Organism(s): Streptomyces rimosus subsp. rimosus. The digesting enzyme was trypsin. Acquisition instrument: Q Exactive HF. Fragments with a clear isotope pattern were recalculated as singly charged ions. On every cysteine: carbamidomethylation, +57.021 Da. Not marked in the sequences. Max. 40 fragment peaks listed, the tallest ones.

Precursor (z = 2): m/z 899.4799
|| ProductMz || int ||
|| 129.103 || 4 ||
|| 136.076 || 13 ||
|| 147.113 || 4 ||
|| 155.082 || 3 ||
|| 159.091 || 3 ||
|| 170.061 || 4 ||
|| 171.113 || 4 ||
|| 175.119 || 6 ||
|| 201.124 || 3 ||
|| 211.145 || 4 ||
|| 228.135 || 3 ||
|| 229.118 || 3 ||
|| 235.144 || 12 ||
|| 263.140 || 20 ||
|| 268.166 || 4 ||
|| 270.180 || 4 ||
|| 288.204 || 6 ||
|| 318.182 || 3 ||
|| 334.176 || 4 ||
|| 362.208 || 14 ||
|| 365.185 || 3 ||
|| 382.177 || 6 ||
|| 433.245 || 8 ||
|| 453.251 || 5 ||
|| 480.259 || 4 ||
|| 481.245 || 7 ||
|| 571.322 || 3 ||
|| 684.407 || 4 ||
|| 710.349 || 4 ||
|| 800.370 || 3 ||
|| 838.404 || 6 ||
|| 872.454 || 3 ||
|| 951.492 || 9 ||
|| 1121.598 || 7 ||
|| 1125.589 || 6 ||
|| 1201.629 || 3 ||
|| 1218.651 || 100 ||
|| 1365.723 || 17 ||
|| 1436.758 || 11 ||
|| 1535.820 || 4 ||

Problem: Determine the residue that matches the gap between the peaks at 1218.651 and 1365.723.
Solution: That is a gap of 147.072, so it matches phenylalanine (F) (residue mass 147.068).

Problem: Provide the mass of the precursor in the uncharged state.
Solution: 1796.945 Da, the result of (m/z minus 1.00728) times 2.

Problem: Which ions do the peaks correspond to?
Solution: 175.119 y(1) +R | 480.259 y(4) +AYA | 710.349 y(6) +TE | 838.404 y(7) +Q | 951.492 y(8) +L | 1121.598 y(10) +GL | 1218.651 y(11) +P | 1365.723 y(12) +F | 1436.758 y(13) +A | 1535.820 y(14) +V | 263.140 b(2) +YV | 362.208 b(3) +V | 433.245 b(4) +A | 1201.629 y(11)-NH3 | 235.144 a(2) | 155.082 internal PG | 171.113 internal VA | 268.166 internal PGL | 270.180 internal VVA | 318.182 internal VAF | 136.076 immonium Y

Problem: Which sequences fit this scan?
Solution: YVVAFPGLLQTEAYAR
Chance of being right: 99%
Competing matches: none in contention

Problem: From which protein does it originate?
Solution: Helix-turn-helix protein (SRIMR7_20385, A0ABY3Z2H9), residues 105 to 120.

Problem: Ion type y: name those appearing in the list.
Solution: y1, y4, y6, y7, y8, y10, y11, y12, y13 and y14.

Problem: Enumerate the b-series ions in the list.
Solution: b2, b3 and b4.

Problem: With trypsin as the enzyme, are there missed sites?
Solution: No, none.